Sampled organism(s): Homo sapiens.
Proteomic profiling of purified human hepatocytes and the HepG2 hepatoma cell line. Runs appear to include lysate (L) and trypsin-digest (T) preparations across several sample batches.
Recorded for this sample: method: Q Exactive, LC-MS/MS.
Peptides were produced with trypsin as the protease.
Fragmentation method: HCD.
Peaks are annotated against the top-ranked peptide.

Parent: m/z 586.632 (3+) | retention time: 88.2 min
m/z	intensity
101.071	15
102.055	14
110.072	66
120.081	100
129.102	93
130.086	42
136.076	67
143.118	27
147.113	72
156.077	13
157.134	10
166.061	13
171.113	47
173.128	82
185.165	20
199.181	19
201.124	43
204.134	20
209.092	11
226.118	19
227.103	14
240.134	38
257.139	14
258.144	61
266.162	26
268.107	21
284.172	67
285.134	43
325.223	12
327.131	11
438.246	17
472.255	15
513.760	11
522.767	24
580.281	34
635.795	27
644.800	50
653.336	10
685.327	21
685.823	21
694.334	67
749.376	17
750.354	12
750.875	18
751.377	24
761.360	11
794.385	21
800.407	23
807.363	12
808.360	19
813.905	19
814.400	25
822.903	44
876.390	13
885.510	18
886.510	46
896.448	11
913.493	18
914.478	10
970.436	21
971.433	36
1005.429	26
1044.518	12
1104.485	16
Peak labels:
y1 147.113
y2 284.172
y8 1044.518
y8^2 522.767
y9^2 580.281
y10^2 644.800
y11^2 694.334
y12^2 750.875
y13^2 794.385
y14^2 822.903
b2 171.113
b3 258.144
y1-H2O 129.102
y1-NH3 130.086
y2-H2O 266.162
y8-H2O^2 513.760
y10-H2O^2 635.795
y11-H2O^2 685.327
y11-NH3^2 685.823
y14-H2O^2 813.905
b3-H2O 240.134
a2 143.118
internal SL-CO 173.128
internal SL 201.124
imm. E 102.055
imm. H 110.072
imm. F 120.081
y12^2 isotope 751.377
y14-H2O^2 isotope 814.400
Rank 1: LGSLVEN(+0.98)NERVFDHK
Conf.: 0.98
Mods: deamidation on N7; Molecular formula: C76H120N22O26; Monoisotopic mass: 1756.8744 Da; Measured neutral mass: 1756.874 Da; Residues the ladder does not order: N8-D13